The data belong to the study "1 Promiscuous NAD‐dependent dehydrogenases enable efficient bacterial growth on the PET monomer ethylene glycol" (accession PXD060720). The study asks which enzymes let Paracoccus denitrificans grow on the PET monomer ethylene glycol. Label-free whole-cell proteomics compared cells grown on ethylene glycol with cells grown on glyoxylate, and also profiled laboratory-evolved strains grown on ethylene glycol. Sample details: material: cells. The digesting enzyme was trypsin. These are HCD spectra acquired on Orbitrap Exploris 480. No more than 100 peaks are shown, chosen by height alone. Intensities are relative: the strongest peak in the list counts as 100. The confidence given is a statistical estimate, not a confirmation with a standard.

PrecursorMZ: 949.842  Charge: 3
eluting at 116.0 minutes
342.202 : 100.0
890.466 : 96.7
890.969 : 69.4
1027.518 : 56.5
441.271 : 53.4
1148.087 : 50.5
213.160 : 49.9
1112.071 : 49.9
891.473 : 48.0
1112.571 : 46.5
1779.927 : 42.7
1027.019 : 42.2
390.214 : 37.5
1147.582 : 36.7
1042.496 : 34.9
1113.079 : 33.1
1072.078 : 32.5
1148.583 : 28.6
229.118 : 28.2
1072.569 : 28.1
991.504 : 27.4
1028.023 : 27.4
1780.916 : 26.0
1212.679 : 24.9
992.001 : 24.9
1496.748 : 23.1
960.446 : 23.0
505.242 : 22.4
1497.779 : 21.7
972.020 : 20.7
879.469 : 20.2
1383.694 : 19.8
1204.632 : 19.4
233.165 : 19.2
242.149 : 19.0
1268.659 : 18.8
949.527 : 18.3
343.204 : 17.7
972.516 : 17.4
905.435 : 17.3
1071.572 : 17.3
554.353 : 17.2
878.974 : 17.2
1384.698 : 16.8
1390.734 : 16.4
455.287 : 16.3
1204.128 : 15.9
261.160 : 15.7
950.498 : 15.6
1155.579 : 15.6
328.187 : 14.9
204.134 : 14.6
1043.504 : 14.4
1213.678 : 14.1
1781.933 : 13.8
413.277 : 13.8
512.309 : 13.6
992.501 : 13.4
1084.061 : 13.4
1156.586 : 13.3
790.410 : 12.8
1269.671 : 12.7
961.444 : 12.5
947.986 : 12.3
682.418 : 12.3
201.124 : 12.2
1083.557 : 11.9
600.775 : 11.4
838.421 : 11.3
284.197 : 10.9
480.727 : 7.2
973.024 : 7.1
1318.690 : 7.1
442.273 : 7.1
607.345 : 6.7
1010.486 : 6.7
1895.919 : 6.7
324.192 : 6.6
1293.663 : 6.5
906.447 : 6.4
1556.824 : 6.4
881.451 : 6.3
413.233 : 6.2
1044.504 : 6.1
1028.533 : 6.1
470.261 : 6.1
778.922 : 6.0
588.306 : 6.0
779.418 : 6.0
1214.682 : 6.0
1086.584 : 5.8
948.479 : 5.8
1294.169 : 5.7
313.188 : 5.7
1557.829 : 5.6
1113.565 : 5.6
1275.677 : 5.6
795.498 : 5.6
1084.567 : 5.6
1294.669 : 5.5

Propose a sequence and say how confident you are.
1. LVEVIAGLASDPSVLDLLHDTALDWGK: secure, 99%

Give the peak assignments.
342.202 → b3
890.466 → y16++
890.969 → y16++ isotope
1027.518 → y19++ isotope
441.271 → b4
1148.087 → y22++ isotope
213.160 → b2
1112.071 → y21++
891.473 → y16++ 2nd isotope
1112.571 → y21++ isotope
1779.927 → y16
1027.019 → y19++
390.214 → y3
1147.582 → y22++
1042.496 → y9
1113.079 → y21++ 2nd isotope
1148.583 → y22++ 2nd isotope
229.118 → internal-VE
991.504 → y18++
1028.023 → y19++ 2nd isotope
1780.916 → y16 isotope
992.001 → y18++ isotope
505.242 → y4
1383.694 → y12
1204.632 → y23++ isotope
242.149 → internal-IAG
1268.659 → y11
343.204 → b3 isotope
905.435 → y8
554.353 → b5
1384.698 → y12 isotope
455.287 → internal-LDLL
1204.128 → y23++
1155.579 → y10
328.187 → internal-VEV
204.134 → y2
1043.504 → y9 isotope
1781.933 → y16 2nd isotope
413.277 → a4
992.501 → y18++ 2nd isotope
1084.061 → y20++ isotope
1156.586 → y10 isotope
790.410 → y7
1269.671 → y11 isotope
947.986 → y17++
682.418 → b7
201.124 → internal-VE-CO
1083.557 → y20++
284.197 → internal-VIA
442.273 → b4 isotope
324.192 → b3-H2O
1044.504 → y9 2nd isotope
1028.533 → y19++ 3rd isotope
948.479 → y17++ isotope
313.188 → internal-AGLA
795.498 → b8
1084.567 → y20++ 2nd isotope

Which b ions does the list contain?
b2, b3, b4, b5, b7 and b8.

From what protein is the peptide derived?
3-hydroxyacyl-CoA dehydrogenase (Pden_0197, A1AYG9), residues 154 to 180.

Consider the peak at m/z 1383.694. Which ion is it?
What appears at m/z 1383.694 is y12, namely the last 12 residues (DLLHDTALDWGK), charge 1+.

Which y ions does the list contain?
y2, y3, y4, y7, y8, y9, y10, y11, y12, y16, y17, y18, y19, y20, y21, y22 and y23.